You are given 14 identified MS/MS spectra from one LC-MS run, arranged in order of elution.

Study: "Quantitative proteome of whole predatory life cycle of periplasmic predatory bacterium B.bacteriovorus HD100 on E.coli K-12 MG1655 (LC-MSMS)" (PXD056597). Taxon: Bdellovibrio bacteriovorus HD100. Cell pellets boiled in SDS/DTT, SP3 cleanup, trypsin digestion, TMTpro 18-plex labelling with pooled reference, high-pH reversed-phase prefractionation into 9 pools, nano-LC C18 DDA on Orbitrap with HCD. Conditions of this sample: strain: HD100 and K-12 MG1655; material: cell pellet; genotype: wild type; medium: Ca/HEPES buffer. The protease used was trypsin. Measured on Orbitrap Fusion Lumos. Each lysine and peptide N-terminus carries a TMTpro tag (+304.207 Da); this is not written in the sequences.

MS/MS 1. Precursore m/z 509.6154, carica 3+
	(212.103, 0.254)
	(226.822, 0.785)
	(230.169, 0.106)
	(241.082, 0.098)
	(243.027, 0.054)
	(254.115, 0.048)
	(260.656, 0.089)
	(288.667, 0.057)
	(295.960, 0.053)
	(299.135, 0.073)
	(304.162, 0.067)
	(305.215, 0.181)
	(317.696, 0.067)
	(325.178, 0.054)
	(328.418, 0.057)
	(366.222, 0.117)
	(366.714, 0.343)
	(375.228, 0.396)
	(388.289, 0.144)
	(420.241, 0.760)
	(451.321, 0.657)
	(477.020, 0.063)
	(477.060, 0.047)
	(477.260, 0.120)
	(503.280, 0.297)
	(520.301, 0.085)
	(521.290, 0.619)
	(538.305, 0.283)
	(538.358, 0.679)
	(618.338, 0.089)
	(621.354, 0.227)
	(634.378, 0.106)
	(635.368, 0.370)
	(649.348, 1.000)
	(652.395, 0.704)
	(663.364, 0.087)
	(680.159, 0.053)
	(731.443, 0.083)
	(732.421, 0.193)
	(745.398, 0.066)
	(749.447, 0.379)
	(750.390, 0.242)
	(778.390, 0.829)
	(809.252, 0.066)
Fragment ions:
451.321,y(1)
538.358,y(2)
652.395,y(3)
749.447,y(4)
375.228,y(4)++
420.241,b(1)
521.290,b(2)
649.348,b(3)
778.390,b(4)
635.368,y(3)-NH3
317.696,y(3)-H2O++
731.443,y(4)-H2O
732.421,y(4)-NH3
366.222,y(4)-H2O++
366.714,y(4)-NH3++
503.280,b(2)-H2O
621.354,a(3)
212.103,PN internal
299.135,PNS internal
305.215,whole tag
Candidates, best first:
* DTQEPNSK, probability 0.99
Share of listed intensity explained: 74%
Bond coverage: 7 of 7
Measured neutral mass: 1525.824 Da

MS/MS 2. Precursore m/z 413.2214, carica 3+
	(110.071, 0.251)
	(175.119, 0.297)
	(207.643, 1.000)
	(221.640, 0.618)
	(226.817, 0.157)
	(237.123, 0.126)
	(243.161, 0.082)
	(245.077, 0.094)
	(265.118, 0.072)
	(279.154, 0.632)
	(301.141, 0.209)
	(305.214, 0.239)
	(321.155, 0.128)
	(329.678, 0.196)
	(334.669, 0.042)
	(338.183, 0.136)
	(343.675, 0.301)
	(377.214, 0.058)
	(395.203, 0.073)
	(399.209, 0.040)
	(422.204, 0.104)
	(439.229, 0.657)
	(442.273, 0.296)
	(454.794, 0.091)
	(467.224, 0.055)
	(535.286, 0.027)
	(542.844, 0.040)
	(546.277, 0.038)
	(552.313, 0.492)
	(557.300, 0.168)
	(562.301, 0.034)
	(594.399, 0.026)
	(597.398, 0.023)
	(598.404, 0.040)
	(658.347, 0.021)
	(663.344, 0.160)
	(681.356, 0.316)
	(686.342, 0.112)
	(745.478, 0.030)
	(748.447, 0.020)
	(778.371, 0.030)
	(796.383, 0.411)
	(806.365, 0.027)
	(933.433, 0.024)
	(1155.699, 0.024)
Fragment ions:
175.119,y(1)
338.183,y(2)
439.229,y(3)
552.313,y(4)
681.356,y(5)
796.383,y(6)
442.273,b(1)
221.640,b(1)++
557.300,b(2)
279.154,b(2)++
686.342,b(3)
343.675,b(3)++
321.155,y(2)-NH3
422.204,y(3)-NH3
535.286,y(4)-NH3
663.344,y(5)-H2O
778.371,y(6)-H2O
334.669,b(3)-H2O++
658.347,a(3)
237.123,TY-CO internal
245.077,DE internal
265.118,TY internal
110.071,imm. H
305.214,whole tag
Candidates, best first:
* HDEITYR, probability 0.99
Share of listed intensity explained: 71%
Bond coverage: 6 of 6
Measured neutral mass: 1236.642 Da

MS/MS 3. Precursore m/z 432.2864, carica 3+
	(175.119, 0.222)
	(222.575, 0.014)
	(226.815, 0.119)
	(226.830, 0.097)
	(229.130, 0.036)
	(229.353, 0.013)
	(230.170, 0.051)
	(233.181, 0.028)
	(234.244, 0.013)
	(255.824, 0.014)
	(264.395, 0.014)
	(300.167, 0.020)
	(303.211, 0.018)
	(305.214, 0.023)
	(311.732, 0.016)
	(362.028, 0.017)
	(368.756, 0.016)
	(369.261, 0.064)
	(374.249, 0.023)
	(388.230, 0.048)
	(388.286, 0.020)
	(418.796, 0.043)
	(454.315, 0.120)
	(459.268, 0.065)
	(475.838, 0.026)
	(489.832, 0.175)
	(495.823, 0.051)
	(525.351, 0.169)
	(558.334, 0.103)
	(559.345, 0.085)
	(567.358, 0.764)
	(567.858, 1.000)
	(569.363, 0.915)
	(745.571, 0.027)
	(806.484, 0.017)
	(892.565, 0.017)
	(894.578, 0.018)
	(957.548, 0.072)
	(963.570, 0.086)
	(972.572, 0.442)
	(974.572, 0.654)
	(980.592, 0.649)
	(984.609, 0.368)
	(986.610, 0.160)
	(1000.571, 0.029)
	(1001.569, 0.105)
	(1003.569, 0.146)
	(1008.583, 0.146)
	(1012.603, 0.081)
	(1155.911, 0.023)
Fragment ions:
175.119,y(1)
388.230,y(4)
459.268,y(5)
558.334,y(6)
369.261,b(1)++
418.796,b(2)++
454.315,b(3)++
489.832,b(4)++
525.351,b(5)++
229.130,y(2)-NH3
300.167,y(3)-NH3
305.214,whole tag
Candidates, best first:
* KVAAAAR, probability 0.90
Share of listed intensity explained: 15%
Bond coverage: 6 of 6
Measured neutral mass: 1293.837 Da

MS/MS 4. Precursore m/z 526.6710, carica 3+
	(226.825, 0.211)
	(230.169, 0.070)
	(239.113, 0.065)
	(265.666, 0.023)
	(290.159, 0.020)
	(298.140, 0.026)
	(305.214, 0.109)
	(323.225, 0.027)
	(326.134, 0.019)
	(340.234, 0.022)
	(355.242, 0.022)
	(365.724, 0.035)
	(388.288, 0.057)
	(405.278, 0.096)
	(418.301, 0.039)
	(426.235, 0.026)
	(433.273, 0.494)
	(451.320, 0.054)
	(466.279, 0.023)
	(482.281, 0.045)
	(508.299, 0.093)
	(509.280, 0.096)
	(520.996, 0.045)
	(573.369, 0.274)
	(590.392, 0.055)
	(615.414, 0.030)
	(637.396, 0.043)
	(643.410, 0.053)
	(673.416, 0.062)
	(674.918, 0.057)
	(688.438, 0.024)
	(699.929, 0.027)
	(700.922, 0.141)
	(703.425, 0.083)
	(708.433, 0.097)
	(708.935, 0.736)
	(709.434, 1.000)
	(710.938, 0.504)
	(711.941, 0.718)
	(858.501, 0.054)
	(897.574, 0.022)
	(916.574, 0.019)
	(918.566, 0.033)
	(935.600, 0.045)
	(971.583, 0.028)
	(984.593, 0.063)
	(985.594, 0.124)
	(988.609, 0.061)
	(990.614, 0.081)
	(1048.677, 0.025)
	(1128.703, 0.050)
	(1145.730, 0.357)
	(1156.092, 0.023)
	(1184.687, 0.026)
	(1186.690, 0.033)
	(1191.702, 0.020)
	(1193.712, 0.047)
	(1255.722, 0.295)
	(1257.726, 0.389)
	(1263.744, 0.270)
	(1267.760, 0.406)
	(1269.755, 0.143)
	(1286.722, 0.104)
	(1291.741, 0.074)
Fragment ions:
935.600,y(5)
1048.677,y(6)
1145.730,y(7)
573.369,y(7)++
433.273,b(1)
643.410,b(3)
858.501,b(5)
971.583,b(6)
590.392,y(2)-NH3
918.566,y(5)-NH3
1128.703,y(7)-NH3
405.278,a(1)
615.414,a(3)
520.996,prec-NH3+++
305.214,whole tag
Candidates, best first:
* QPLSQIKR, probability 0.99
Share of listed intensity explained: 21%
Bond coverage: 5 of 7
Measured neutral mass: 1576.991 Da

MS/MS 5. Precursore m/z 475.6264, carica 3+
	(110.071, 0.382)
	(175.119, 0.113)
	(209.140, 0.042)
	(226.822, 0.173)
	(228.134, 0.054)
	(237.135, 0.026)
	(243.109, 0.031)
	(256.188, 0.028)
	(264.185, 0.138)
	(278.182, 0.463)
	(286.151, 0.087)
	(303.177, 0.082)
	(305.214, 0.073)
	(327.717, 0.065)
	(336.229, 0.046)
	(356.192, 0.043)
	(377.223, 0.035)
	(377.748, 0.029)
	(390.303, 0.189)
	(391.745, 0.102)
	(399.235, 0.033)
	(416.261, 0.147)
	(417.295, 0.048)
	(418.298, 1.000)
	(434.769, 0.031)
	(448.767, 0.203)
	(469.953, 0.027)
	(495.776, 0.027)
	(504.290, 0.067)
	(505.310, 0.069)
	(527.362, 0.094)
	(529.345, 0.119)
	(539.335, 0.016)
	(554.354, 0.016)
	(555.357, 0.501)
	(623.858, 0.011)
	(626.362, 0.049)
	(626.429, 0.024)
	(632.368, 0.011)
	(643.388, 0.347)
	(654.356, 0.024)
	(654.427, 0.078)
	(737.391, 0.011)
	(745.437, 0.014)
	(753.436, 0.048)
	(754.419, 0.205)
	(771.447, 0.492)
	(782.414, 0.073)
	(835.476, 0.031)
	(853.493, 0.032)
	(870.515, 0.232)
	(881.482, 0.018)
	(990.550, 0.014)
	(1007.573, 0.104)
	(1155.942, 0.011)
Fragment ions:
175.119,y(1)
303.177,y(2)
416.261,y(3)
529.345,y(4)
643.388,y(5)
771.447,y(6)
870.515,y(7)
1007.573,y(8)
504.290,y(8)++
418.298,b(1)
555.357,b(2)
278.182,b(2)++
654.427,b(3)
327.717,b(3)++
391.745,b(4)++
448.767,b(5)++
505.310,b(6)++
286.151,y(2)-NH3
399.235,y(3)-NH3
626.362,y(5)-NH3
754.419,y(6)-NH3
853.493,y(7)-NH3
990.550,y(8)-NH3
495.776,y(8)-NH3++
390.303,a(1)
527.362,a(2)
626.429,a(3)
469.953,prec-NH3+++
209.140,HV-CO internal
228.134,VQ internal
237.135,HV internal
243.109,QN internal
356.192,QNL internal
110.071,imm. H
305.214,whole tag
Candidates, best first:
* IHVQNLIQR, probability 0.99
Share of listed intensity explained: 87%
Bond coverage: 8 of 8
Measured neutral mass: 1423.857 Da

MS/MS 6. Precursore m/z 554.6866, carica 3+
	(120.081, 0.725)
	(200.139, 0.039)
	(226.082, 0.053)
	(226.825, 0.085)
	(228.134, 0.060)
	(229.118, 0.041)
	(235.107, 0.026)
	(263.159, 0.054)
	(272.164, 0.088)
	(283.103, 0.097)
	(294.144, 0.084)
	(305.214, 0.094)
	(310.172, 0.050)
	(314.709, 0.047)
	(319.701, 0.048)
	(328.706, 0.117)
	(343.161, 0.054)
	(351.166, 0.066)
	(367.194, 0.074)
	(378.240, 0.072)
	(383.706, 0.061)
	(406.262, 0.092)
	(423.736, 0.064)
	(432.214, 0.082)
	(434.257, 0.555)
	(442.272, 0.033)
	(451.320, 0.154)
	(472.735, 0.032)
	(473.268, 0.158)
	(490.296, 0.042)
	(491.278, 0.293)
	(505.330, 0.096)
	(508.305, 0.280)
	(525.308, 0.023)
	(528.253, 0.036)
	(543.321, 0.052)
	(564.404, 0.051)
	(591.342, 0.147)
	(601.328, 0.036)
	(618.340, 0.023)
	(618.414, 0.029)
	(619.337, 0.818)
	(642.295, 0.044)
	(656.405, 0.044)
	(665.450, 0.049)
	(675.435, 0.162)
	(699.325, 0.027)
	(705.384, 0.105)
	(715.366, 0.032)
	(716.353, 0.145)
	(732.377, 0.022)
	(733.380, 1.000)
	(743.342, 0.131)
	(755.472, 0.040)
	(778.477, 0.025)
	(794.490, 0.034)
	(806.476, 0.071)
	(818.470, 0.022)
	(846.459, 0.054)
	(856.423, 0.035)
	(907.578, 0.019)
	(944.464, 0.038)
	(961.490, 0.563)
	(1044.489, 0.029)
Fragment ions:
451.320,y(1)
564.404,y(2)
665.450,y(3)
794.490,y(4)
907.578,y(5)
442.272,b(1)
543.321,b(2)
272.164,b(2)++
656.405,b(3)
328.706,b(3)++
755.472,b(4)
378.240,b(4)++
525.308,b(2)-H2O
263.159,b(2)-H2O++
319.701,b(3)-H2O++
490.296,b(6)-H2O++
305.214,whole tag
Candidates, best first:
* HTLVLETIK, probability 0.90
Share of listed intensity explained: 13%
Bond coverage: 8 of 8
Measured neutral mass: 1661.038 Da
Likely co-fragmented peptide: TVLGMITNSHER [z=3] - b(2) 505.330, y(4) 528.253, b(3) 618.414, y(5) 642.295, b(4) 675.435, y(6) 743.342, b(5) 806.476, y(7) 856.423, y(9) 1044.489

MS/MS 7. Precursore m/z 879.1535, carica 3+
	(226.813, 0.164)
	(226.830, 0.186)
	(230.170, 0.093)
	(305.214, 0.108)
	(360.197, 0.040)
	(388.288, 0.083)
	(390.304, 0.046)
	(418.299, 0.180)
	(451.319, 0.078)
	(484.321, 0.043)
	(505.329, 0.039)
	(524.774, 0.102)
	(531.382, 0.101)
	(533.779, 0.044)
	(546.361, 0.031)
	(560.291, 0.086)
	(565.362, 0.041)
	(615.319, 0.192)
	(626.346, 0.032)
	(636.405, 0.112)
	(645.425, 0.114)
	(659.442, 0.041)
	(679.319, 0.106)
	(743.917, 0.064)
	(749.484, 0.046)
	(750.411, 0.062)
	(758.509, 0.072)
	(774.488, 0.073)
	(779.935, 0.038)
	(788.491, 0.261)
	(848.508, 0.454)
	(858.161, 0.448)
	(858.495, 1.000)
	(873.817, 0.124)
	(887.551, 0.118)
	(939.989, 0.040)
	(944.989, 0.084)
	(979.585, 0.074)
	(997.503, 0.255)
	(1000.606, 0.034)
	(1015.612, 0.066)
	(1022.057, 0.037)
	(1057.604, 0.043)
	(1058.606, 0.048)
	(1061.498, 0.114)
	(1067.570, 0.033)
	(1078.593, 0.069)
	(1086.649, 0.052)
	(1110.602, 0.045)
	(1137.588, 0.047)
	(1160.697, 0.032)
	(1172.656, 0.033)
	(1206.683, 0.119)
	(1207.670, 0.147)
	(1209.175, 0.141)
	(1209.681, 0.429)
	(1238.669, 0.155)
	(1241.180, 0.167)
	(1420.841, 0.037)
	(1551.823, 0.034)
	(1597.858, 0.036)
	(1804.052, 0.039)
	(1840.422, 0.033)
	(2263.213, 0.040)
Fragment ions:
451.319,y(1)
565.362,y(2)
636.405,y(3)
749.484,y(4)
1057.604,y(7)
505.329,b(2)
750.411,b(4)
1137.588,b(8)
305.214,whole tag
1058.606,y(7) isotope
Candidates, best first:
* SLMNSQTALQTVGHNIANK, probability 0.85
* none of these, probability 0.15
Share of listed intensity explained: 9%
Bond coverage: 8 of 18
Measured neutral mass: 2634.439 Da

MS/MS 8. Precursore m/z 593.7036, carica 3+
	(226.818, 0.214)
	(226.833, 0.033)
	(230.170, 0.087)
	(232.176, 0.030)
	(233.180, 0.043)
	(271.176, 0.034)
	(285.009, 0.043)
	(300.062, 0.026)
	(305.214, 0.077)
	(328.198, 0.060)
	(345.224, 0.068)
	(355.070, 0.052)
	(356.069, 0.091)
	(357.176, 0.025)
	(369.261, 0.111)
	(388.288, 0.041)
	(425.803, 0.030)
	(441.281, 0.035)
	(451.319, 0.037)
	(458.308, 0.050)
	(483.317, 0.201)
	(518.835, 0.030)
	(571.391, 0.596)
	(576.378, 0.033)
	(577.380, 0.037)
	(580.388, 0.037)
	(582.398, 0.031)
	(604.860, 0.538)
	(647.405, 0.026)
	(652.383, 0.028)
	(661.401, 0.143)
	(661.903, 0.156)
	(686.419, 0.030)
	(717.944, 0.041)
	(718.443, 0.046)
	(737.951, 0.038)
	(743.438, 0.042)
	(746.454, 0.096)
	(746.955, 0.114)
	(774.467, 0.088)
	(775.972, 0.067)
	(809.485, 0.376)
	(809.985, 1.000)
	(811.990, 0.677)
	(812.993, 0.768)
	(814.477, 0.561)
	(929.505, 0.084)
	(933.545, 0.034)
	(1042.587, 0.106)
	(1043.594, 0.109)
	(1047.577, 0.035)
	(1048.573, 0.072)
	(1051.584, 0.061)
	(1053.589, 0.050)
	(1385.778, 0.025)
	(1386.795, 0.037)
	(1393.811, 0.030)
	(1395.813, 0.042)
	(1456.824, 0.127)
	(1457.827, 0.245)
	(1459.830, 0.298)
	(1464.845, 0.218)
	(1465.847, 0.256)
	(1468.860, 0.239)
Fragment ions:
345.224,y(3)
458.308,y(4)
571.391,y(5)
686.419,y(6)
743.438,y(7)
814.477,y(8)
929.505,y(9)
1042.587,y(10)
369.261,b(1)++
425.803,b(2)++
483.317,b(3)++
518.835,b(4)++
604.860,b(6)++
661.401,b(7)++
717.944,b(8)++
746.454,b(9)++
271.176,y(2)-NH3
328.198,y(3)-NH3
441.281,y(4)-NH3
357.176,LDAG internal
305.214,whole tag
661.903,b(7)++ isotope
718.443,b(8)++ isotope
746.955,b(9)++ isotope
1043.594,y(10) isotope
Candidates, best first:
* KLDAGDIIGIR, probability 0.99
Share of listed intensity explained: 37%
Bond coverage: 9 of 10
Measured neutral mass: 1778.089 Da

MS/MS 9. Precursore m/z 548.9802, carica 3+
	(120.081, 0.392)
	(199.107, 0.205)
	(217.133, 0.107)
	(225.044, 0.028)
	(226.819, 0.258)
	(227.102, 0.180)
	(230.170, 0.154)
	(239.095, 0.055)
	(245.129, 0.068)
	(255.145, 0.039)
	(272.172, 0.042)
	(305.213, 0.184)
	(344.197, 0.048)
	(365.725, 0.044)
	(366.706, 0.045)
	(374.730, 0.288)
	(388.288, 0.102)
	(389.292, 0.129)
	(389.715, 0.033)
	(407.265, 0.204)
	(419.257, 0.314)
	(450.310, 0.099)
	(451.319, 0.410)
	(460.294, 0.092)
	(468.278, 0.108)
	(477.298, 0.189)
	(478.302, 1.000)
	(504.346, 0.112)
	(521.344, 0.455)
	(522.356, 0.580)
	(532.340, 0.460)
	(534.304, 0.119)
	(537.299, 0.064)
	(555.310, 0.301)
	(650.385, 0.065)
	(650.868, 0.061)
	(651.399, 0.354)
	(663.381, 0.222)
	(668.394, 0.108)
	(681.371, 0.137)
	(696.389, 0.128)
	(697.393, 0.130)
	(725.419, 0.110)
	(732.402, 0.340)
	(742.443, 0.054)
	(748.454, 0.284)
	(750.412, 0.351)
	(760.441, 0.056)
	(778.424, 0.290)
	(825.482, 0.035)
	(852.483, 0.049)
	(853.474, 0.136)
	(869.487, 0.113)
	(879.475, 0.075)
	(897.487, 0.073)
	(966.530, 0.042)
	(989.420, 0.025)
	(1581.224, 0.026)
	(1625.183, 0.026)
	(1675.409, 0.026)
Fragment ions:
451.319,y(1)
522.356,y(2)
651.399,y(3)
748.454,y(4)
374.730,y(4)++
419.257,b(1)
532.340,b(2)
663.381,b(3)
750.412,b(4)
897.487,b(5)
365.725,y(4)-H2O++
732.402,b(4)-H2O
879.475,b(5)-H2O
504.346,a(2)
869.487,a(5)
199.107,PE-CO internal
217.133,FP-CO internal
227.102,PE internal
245.129,FP internal
120.081,imm. F
305.213,whole tag
Candidates, best first:
* NLMSFPEAK, probability 0.99
Share of listed intensity explained: 50%
Bond coverage: 8 of 8
Measured neutral mass: 1643.919 Da

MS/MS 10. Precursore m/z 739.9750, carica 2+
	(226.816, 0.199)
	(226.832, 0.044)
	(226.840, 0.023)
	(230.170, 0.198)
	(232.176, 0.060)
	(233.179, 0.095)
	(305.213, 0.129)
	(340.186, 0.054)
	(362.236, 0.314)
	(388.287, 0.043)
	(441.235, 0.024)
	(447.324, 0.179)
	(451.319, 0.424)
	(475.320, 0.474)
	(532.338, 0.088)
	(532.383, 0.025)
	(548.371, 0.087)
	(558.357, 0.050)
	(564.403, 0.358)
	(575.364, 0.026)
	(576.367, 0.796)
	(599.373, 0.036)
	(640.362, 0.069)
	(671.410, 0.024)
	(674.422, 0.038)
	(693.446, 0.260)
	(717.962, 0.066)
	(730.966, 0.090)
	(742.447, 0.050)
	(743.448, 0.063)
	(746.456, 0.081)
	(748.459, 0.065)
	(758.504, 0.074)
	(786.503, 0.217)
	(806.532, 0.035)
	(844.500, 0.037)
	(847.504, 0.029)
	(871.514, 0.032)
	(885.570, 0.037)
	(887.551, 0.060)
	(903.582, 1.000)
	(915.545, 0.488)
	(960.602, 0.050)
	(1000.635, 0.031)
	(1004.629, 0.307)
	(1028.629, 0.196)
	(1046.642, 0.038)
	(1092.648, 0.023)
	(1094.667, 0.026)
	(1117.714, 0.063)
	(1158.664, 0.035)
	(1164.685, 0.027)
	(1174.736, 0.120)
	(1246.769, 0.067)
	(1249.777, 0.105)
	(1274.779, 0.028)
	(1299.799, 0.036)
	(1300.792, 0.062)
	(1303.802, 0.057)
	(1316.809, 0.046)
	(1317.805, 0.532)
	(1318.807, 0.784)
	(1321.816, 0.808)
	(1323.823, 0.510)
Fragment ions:
451.319,y(1)
564.403,y(2)
693.446,y(3)
806.532,y(4)
903.582,y(5)
1004.629,y(6)
1117.714,y(7)
362.236,b(1)
475.320,b(2)
576.367,b(3)
786.503,b(5)
915.545,b(6)
1028.629,b(7)
885.570,y(5)-H2O
558.357,b(3)-H2O
447.324,a(2)
548.371,a(3)
758.504,a(5)
887.551,a(6)
1000.635,a(7)
730.966,prec-H2O++
340.186,PLE internal
441.235,TPLE internal
305.213,whole tag
Candidates, best first:
* GITPLELK, probability 0.99
Share of listed intensity explained: 55%
Bond coverage: 7 of 7
Measured neutral mass: 1477.935 Da

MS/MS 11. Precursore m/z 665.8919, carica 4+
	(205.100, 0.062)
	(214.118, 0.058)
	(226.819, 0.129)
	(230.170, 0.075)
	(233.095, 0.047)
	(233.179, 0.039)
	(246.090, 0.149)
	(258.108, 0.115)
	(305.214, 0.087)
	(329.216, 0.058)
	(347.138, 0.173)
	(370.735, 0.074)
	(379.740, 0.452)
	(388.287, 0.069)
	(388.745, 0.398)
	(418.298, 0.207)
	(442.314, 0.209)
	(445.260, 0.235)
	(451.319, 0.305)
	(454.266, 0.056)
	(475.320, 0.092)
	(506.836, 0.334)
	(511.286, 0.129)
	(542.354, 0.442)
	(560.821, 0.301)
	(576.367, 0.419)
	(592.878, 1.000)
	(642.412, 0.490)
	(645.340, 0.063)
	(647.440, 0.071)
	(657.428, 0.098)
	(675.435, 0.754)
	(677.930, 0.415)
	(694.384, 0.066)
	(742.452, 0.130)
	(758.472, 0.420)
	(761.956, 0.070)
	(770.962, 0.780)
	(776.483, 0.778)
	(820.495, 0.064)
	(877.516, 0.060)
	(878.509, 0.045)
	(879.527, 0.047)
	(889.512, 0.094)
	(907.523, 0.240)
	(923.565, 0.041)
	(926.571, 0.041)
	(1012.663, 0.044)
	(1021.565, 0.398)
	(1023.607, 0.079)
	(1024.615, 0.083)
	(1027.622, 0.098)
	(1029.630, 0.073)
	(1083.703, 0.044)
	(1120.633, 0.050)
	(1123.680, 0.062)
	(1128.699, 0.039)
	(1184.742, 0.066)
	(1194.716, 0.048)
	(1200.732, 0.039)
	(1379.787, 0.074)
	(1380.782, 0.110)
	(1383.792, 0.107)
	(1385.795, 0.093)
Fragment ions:
451.319,y(1)
442.314,y(2)++
1012.663,y(3)
506.836,y(3)++
1083.703,y(4)
542.354,y(4)++
1184.742,y(5)
592.878,y(5)++
642.412,y(6)++
677.930,y(7)++
742.452,y(8)++
770.962,y(9)++
820.495,y(10)++
877.516,y(11)++
418.298,b(1)
475.320,b(2)
576.367,b(3)
675.435,b(4)
776.483,b(5)
907.523,b(6)
1021.565,b(7)
1120.633,b(8)
761.956,y(9)-H2O++
657.428,b(4)-H2O
758.472,b(5)-H2O
889.512,b(6)-H2O
647.440,a(4)
879.527,a(6)
205.100,TM-CO internal
214.118,NV internal
233.095,TM internal
246.090,MN internal
258.108,GEA internal
347.138,TMN internal
305.214,whole tag
Candidates, best first:
* IGTVTMNVGEAVTAEKK, probability 0.99
Share of listed intensity explained: 74%
Bond coverage: 16 of 16
Measured neutral mass: 2659.538 Da

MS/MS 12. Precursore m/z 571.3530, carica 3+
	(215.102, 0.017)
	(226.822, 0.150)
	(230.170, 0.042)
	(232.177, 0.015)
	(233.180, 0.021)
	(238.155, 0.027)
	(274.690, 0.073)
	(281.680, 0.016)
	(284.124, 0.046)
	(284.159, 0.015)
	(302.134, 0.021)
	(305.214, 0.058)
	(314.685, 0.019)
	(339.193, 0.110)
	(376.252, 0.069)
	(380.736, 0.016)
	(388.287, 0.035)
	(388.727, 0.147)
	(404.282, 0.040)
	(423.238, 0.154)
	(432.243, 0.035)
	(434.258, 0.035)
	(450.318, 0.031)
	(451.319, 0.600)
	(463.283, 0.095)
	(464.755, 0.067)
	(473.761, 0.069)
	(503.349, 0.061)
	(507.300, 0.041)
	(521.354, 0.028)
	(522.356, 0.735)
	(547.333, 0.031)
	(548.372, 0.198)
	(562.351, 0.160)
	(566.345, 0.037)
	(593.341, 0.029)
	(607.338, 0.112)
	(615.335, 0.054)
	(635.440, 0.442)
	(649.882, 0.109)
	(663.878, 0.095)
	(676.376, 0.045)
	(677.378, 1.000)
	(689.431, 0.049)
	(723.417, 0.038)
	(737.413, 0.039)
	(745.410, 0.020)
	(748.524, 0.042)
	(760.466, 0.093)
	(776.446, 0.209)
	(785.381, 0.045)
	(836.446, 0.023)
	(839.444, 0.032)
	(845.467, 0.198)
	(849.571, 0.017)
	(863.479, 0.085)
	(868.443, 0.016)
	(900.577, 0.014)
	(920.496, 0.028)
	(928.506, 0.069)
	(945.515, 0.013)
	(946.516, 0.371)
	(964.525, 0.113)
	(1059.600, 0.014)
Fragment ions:
451.319,y(1)
522.356,y(2)
635.440,y(3)
748.524,y(4)
849.571,y(5)
376.252,b(1)
463.283,b(2)
562.351,b(3)
677.378,b(4)
776.446,b(5)
863.479,b(6)
964.525,b(7)
845.467,b(6)-H2O
946.516,b(7)-H2O
1059.600,b(8)-H2O
215.102,VD internal
284.124,SVD-H2O internal
302.134,SVD internal
305.214,whole tag
Candidates, best first:
* ASVDVSTILAK, probability 0.99
Share of listed intensity explained: 64%
Bond coverage: 10 of 10
Measured neutral mass: 1711.037 Da

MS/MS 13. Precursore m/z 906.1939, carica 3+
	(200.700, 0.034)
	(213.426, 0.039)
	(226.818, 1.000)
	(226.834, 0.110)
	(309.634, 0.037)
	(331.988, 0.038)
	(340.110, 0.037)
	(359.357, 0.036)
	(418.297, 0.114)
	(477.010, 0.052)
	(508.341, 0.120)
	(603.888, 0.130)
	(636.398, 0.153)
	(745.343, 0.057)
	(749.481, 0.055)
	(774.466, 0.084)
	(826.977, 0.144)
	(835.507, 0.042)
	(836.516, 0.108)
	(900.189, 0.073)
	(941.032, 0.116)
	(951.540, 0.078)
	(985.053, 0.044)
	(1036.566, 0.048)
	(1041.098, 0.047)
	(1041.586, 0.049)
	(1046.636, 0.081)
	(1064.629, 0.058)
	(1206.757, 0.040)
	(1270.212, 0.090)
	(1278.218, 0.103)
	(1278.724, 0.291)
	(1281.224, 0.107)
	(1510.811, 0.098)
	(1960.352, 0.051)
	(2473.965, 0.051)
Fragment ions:
508.341,y(2)
636.398,y(3)
749.481,y(4)
836.516,y(5)
951.540,y(6)
1064.629,y(7)
1510.811,y(11)
418.297,b(1)
774.466,b(4)
1206.757,b(5)
603.888,b(5)++
826.977,b(9)++
941.032,b(11)++
1041.098,b(13)++
900.189,prec-H2O+++
Candidates, best first:
* LLNEKPFSDLDSIQGK, probability 0.99
Share of listed intensity explained: 37%
Bond coverage: 9 of 15
Measured neutral mass: 2715.560 Da

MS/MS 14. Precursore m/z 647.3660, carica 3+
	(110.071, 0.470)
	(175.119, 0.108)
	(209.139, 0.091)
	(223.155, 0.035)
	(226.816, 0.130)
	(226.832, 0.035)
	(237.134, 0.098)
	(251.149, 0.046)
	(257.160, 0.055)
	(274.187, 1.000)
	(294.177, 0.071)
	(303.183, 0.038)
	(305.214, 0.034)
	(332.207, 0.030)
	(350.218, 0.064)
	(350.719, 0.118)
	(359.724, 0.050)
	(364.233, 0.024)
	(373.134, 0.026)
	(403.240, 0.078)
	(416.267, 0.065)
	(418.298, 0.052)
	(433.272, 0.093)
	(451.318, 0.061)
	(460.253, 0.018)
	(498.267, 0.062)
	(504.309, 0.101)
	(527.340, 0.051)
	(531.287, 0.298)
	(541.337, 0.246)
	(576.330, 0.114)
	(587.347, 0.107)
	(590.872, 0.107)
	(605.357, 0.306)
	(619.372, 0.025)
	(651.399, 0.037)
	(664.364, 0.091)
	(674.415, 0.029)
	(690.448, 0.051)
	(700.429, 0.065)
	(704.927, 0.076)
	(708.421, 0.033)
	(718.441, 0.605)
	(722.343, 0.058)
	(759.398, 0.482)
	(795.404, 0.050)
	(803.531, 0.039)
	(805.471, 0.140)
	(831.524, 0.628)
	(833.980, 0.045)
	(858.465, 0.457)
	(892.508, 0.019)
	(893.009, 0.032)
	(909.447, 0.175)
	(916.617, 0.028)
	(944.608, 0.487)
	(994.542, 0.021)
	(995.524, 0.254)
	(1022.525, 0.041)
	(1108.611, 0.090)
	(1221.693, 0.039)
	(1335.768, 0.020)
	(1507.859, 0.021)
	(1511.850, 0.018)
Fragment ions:
451.318,y(1)
651.399,y(3)
708.421,y(4)
805.471,y(5)
403.240,y(5)++
418.298,b(1)
664.364,b(3)
795.404,b(4)
909.447,b(5)
1022.525,b(6)
994.542,a(6)
305.214,whole tag
Candidates, best first:
* IMDMNLLPGAEK, probability 0.90
Share of listed intensity explained: 10%
Bond coverage: 9 of 11
Measured neutral mass: 1939.076 Da
Likely co-fragmented peptide: QATLLLHVIDAADVR [z=3] - y(1) 175.119, y(2) 274.187, y(4) 460.253, b(2) 504.309, y(5) 531.287, b(3) 605.357, b(4) 718.441, y(7) 759.398, b(5) 831.524, y(8) 858.465, b(6) 944.608, y(9) 995.524, y(10) 1108.611, y(11) 1221.693